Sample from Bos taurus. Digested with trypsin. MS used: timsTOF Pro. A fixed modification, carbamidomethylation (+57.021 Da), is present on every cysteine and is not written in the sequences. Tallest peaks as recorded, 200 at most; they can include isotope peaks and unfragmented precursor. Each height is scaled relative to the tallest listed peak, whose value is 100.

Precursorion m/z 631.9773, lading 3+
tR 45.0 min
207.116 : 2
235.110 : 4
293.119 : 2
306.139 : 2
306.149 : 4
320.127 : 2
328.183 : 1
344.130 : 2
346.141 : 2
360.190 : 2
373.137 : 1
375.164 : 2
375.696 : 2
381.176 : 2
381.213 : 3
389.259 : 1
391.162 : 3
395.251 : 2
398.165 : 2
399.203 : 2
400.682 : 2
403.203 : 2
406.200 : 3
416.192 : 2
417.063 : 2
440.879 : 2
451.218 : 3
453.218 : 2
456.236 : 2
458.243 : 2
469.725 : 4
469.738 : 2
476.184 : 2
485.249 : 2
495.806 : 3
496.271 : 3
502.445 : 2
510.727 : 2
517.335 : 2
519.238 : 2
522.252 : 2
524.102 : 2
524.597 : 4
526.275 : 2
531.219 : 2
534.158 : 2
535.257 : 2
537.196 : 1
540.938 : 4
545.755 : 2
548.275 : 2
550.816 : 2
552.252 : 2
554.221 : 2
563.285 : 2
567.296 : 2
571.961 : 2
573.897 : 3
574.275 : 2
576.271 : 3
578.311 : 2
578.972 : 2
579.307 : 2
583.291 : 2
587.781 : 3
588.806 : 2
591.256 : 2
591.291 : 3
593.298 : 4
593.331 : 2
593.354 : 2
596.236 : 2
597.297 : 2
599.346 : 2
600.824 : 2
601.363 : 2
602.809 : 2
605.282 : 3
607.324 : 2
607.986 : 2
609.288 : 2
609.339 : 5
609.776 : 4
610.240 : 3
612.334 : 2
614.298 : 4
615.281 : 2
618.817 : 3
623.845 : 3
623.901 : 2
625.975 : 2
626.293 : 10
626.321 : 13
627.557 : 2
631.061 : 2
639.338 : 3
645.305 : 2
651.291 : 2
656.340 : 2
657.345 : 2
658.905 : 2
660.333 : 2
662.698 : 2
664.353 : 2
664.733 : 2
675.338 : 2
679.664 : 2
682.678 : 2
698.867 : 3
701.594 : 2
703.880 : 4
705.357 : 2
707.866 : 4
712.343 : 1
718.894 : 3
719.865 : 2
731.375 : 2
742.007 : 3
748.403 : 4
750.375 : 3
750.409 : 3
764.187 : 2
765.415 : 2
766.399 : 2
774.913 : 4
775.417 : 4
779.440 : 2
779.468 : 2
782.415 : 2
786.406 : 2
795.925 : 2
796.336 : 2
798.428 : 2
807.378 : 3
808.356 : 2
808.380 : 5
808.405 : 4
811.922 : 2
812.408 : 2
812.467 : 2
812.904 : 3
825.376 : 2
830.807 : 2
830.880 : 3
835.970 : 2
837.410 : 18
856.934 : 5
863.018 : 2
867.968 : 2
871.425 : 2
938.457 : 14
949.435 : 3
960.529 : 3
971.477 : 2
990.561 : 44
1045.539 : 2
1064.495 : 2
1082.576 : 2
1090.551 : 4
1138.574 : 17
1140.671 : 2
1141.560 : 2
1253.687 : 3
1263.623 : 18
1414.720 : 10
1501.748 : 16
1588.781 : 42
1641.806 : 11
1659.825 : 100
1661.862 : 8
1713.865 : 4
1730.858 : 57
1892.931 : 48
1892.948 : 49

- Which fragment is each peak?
  207.116 -> a2; 235.110 -> b2; 306.149 -> b3; 375.164 -> b4-H2O; 375.696 -> y6 2+; 451.218 -> SSYL internal; 469.725 -> y8 2+; 526.275 -> y9 2+; 625.975 -> precursor-H2O 3+; 626.293 -> precursor-NH3 3+; 698.867 -> y12-H2O 2+; 707.866 -> y12 2+; 750.375 -> y6; 825.376 -> b8-H2O; 837.410 -> y7; 856.934 -> y16-H2O 2+; 938.457 -> y8; 1138.574 -> y10; 1414.720 -> y12; 1501.748 -> y13; 1588.781 -> y14; 1641.806 -> y15-H2O; 1659.825 -> y15; 1730.858 -> y16

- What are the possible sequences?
  YAASSYLSLTSSDWKSK
Reliability: 99%

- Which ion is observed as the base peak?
  The peak at m/z 1659.825 is y15: the last 15 residues (ASSYLSLTSSDWKSK), charge 1+.

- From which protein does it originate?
  Ig-like domain-containing protein (A5PK72), residues 196 to 212; the same sequence is also encoded elsewhere (other genes: 7).

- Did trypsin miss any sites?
  1 missed, following K15.

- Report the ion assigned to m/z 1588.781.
  m/z 1588.781, ion y14, the last 14 residues (SSYLSLTSSDWKSK), charge 1+.